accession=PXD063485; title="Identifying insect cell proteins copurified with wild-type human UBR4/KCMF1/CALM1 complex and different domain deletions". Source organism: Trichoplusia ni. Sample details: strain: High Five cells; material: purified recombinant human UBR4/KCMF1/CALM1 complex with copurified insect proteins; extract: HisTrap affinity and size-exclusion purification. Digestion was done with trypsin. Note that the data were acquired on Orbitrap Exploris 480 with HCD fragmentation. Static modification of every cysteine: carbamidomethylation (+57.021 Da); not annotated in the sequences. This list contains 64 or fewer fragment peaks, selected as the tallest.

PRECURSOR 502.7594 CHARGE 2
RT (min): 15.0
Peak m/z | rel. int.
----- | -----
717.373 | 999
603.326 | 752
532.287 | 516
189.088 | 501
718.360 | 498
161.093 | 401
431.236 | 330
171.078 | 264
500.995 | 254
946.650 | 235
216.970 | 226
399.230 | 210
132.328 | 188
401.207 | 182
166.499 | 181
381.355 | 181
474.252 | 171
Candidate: TSVNATAGGAR
Certainty: almost certain, 99%
Modified residues: none
Elemental formula: C39H69N15O16
Theoretical neutral mass: 1003.5047 Da
Error: -0.4 ppm
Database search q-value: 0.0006
Protein match: ubiquitinyl hydrolase 1 (LOC113501340, A0A7E5WC24)
Residues: 683-693
Organism: Trichoplusia ni
Observed mass: 1003.504 Da
Marked peaks: 431.236 y5 | 532.287 y6 | 603.326 y7 | 717.373 y8 | 189.088 b2 | 171.078 b2-H2O | 161.093 a2